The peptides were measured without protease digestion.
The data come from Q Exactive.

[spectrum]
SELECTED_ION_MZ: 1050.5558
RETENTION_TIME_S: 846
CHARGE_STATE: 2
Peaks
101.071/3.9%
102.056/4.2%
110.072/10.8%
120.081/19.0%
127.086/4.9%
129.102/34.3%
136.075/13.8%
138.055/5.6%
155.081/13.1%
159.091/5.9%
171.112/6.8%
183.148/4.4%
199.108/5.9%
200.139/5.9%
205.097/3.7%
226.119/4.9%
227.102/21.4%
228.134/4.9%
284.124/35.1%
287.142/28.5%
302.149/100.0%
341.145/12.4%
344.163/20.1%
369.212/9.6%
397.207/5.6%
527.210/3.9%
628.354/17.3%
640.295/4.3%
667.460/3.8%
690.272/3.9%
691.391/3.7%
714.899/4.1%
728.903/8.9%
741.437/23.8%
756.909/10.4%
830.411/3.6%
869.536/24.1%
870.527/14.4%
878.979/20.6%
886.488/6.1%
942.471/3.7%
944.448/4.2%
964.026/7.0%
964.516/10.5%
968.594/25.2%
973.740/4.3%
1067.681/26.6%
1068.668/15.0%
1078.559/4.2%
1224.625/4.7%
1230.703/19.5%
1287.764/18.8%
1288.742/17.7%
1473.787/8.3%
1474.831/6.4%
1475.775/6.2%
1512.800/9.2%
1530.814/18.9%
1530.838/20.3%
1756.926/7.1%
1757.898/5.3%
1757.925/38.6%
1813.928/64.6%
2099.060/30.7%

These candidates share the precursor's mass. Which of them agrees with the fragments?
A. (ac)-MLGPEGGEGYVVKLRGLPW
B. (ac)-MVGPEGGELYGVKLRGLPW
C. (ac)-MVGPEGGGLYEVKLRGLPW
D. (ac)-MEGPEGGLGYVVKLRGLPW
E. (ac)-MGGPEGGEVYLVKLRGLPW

(ac)-MLGPEGGEGYVVKLRGLPW, option A.

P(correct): 0.99
Explained peaks:
| m/z | ion |
|---|---|
| 102.056 | E immonium |
| 127.086 | internal GP-CO |
| 136.075 | Y immonium |
| 155.081 | internal GP |
| 159.091 | W immonium |
| 171.112 | internal LG |
| 199.108 | internal PE-CO |
| 205.097 | y1 |
| 227.102 | internal PE |
| 284.124 | internal GPE |
| 287.142 | b2 |
| 302.149 | y2 |
| 341.145 | internal GPEG |
| 344.163 | b3 |
| 397.207 | internal LGPE |
| 527.210 | internal PEGGEG |
| 628.354 | y5 |
| 728.903 | y13-NH3(2+) |
| 741.437 | y6 |
| 756.909 | y14-H2O(2+) |
| 869.536 | y7 |
| 878.979 | y16(2+) |
| 964.026 | y18(2+) |
| 968.594 | y8 |
| 1067.681 | y9 |
| 1287.764 | y11 |
| 1530.838 | y14 |
| 1756.926 | y16 |
| 1813.928 | y17 |